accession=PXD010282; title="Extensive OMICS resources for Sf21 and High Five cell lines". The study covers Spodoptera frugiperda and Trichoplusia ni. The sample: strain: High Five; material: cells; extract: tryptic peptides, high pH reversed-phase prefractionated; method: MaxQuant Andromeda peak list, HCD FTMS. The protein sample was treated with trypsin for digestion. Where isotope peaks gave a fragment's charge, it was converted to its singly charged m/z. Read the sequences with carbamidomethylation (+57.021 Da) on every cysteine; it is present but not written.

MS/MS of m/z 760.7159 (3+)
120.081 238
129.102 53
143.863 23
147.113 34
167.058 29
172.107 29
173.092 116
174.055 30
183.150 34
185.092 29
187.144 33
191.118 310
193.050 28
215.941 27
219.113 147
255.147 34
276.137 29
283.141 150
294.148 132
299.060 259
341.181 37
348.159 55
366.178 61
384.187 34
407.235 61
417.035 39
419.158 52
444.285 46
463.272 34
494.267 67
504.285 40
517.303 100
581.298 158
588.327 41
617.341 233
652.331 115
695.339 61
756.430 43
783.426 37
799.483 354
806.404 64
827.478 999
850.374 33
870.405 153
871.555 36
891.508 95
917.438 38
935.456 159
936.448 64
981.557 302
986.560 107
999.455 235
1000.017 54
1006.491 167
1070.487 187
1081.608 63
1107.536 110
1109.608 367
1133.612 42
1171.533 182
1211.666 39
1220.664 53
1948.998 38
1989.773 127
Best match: AFELRPLPGQTAEW[+31.9898]ASSLM[+15.9949]K [0.90]
Mods: dioxidation on W14 and oxidation on M19
Chemical formula: C101H158N26O32S
Calculated monoisotopic mass: 2279.1256 Da
Matched intensity: 75%
From protein: Talin-1 isoform X1 (LOC113499982, A0A7E5W6Y1)
Precursor neutral mass: 2279.126 Da
Residues the ladder does not order: A1-F2, L4-R5, P6-L7, P8-G9
Annotation:
120.081 238 Imm-F
129.102 53 y1-H2O
143.863 23 unassigned
147.113 34 y1
167.058 29 unassigned
172.107 29 unassigned
173.092 116 TA internal
174.055 30 unassigned
183.150 34 unassigned
185.092 29 unassigned
187.144 33 unassigned
191.118 310 a2
193.050 28 unassigned
215.941 27 unassigned
219.113 147 b2
255.147 34 unassigned
276.137 29 y2-H2O
283.141 150 PGQ internal
294.148 132 y2
299.060 259 unassigned
341.181 37 unassigned
348.159 55 b3
366.178 61 unassigned
384.187 34 PGQT internal
407.235 61 y3
417.035 39 unassigned
419.158 52 AEW[+31.9898] internal
444.285 46 unassigned
463.272 34 unassigned
494.267 67 y4
504.285 40 unassigned
517.303 100 y5-CH4SO
581.298 158 y5
588.327 41 unassigned
617.341 233 b5
652.331 115 y6
695.339 61 unassigned
756.430 43 unassigned
783.426 37 unassigned
799.483 354 a7
806.404 64 b14-NH3++
827.478 999 b7
850.374 33 unassigned
870.405 153 y7
871.555 36 unassigned
891.508 95 unassigned
917.438 38 unassigned
935.456 159 y8-CH4SO
936.448 64 unassigned
981.557 302 b9
986.560 107 unassigned
999.455 235 y8
1000.017 54 unassigned
1006.491 167 y9-CH4SO
1070.487 187 y9
1081.608 63 unassigned
1107.536 110 y10-CH4SO
1109.608 367 b10
1133.612 42 unassigned
1171.533 182 y10
1211.666 39 unassigned
1220.664 53 unassigned
1948.998 38 unassigned
1989.773 127 unassigned